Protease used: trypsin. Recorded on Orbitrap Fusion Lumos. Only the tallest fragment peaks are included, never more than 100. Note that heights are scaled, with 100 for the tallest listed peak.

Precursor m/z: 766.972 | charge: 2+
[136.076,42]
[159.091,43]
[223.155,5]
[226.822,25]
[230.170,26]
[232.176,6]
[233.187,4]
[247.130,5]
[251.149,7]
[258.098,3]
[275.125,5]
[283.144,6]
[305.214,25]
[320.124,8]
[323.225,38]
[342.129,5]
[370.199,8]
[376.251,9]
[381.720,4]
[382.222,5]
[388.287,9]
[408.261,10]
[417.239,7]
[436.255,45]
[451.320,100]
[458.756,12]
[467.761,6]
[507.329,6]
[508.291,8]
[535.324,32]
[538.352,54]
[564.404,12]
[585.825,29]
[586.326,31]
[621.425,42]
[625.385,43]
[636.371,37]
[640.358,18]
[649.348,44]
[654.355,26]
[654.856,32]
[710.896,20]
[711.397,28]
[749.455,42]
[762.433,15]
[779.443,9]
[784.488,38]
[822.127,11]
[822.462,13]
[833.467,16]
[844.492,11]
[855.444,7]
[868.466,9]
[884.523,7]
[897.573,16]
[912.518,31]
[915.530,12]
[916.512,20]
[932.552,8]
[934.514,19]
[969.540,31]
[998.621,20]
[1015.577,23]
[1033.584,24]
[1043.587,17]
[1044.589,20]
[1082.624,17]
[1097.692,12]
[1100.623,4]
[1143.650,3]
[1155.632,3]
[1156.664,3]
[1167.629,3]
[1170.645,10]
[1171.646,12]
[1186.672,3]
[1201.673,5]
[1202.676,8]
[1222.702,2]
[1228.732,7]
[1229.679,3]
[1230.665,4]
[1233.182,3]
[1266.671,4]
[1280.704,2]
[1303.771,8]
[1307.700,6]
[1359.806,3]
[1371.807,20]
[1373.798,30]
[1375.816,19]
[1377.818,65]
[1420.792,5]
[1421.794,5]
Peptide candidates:
* (tmtpro)-MVTLYGIK(tmtpro), secure
Elemental formula: C59[13C]14H123N11[15N]4O17S | Explained intensity: 35% | Cleavages seen: 7 of 7 | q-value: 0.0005 | Precursor neutral mass: 1531.929 Da | Order not shown by the fragments: none
Peaks accounted for: 451.320 y1, 436.255 b1, 621.425 y3, 136.076 imm(Y), 749.455 b4, 784.488 y4, 636.371 b3, 535.324 b2, 969.540 b6, 912.518 b5, 305.214 intact tag, 998.621 y6, 1082.624 b7, 897.573 y5, 1097.692 y7, 564.404 y2, 408.261 a1, 884.523 a5, 507.329 a2